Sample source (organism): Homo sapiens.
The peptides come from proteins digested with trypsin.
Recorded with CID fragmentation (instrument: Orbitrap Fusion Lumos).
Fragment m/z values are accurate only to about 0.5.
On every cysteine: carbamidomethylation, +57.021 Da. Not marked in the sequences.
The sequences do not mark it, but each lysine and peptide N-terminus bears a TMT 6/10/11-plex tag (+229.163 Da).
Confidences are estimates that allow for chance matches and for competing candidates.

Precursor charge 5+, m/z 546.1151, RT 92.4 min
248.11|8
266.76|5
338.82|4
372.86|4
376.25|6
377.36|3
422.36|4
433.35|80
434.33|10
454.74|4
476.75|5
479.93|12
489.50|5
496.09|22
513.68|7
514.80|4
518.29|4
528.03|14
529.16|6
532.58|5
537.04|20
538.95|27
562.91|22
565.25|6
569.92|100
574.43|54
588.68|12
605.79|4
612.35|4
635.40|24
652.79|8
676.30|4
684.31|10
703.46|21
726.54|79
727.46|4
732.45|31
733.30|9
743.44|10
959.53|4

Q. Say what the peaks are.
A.
376.25  y1 +K
433.35  y2 +G
266.76  y3++ +V
676.30  y5 +GS
338.82  y5++
743.44  b9++
496.09  b9+++
635.40  b13+++
703.46  b15+++ +FG
732.45  b16+++ +S
434.33  y2 13C

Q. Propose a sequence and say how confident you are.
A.
1) GEHSIVYLKPSYAFGSVGK | almost certain

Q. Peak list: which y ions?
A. y1, y2, y3 and y5.

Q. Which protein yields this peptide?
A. Peptidyl-prolyl cis-trans isomerase FKBP4 (FKBP4, Q02790), residues 214 to 232.

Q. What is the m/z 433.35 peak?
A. m/z 433.35 is labelled y2, which refers to the last 2 residues (GK), charge 1+.

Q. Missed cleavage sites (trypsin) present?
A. None present.